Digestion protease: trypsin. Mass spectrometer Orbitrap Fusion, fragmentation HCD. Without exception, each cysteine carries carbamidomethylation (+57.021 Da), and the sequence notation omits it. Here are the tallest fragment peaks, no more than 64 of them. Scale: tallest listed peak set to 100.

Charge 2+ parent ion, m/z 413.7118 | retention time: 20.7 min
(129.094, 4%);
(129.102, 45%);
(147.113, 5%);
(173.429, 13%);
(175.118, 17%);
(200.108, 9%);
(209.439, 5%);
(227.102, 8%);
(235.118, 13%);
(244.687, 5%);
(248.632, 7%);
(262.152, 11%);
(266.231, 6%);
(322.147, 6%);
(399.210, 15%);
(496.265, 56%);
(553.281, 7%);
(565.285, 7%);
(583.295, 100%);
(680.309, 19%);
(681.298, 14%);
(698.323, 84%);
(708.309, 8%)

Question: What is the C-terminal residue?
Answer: R (arginine).

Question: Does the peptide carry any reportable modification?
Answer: None to report.

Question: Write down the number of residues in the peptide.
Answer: A total of 7 residues.

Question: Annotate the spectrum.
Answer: 175.118 = y(1); 262.152 = y(2); 399.210 = y(3); 496.265 = y(4); 248.632 = y(4)++; 583.295 = y(5); 698.323 = y(6); 565.285 = y(5)-H2O; 680.309 = y(6)-H2O; 681.298 = y(6)-NH3; 227.102 = b(2)-NH3; 235.118 = internal PH

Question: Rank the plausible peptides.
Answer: KDSPHSR (0.99)

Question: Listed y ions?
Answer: y1, y2, y3, y4, y5 and y6.

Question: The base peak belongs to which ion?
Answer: You are looking at y(5) at m/z 583.295, which corresponds to the last 5 residues (SPHSR), charge 1+.

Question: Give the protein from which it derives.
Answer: Periphilin-1 (PPHLN1, Q8NEY8), residues 138 to 144.